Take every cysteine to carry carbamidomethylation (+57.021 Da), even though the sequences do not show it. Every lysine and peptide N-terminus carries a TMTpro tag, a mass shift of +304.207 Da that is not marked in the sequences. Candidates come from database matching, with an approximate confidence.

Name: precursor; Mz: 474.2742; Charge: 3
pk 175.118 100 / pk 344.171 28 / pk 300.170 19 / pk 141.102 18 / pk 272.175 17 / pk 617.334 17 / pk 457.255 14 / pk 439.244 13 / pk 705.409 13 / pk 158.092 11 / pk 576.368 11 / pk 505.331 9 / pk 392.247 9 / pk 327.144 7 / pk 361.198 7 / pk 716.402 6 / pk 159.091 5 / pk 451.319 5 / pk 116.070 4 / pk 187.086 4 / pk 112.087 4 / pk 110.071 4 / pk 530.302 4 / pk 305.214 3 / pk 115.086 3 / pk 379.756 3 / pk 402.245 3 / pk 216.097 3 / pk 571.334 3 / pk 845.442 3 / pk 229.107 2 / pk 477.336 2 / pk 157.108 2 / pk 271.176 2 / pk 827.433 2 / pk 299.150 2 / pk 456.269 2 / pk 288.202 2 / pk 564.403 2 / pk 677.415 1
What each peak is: y1 175.118 | y2 288.202 | y3 402.245 | y4 530.302 | y5 617.334 | y6 716.402 | y7 845.442 | b1 392.247 | b2 505.331 | b3 576.368 | b4 705.409 | y1-H2O 157.108 | y1-NH3 158.092 | y2-NH3 271.176 | y5-H2O²⁺ 300.170 | y7-H2O 827.433 | a2 477.336 | a4 677.415 | internal-SQ 216.097 | imm(R-NH3) 112.087 | intact tag 305.214
Proposed peptide: SIAEVSQNLR, near certain
Modifications: only the fixed ones; Formula: C54[13C]7H106N16[15N]2O20; Precursor error: +0.1 ppm; Matched intensity: 61%; From protein: Treslin (TICRR, Q7Z2Z1); Protein positions: 865-874; Organism: Homo sapiens; Precursor neutral mass: 1419.801 Da

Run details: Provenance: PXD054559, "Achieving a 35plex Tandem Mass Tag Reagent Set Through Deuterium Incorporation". This sample is of Homo sapiens origin. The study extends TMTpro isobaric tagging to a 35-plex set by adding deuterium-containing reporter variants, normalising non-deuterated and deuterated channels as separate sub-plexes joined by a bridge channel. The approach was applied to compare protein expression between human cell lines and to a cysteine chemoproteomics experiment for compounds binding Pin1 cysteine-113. The sample: material: cells. The sample was digested using trypsin. Note that fragmentation was by HCD.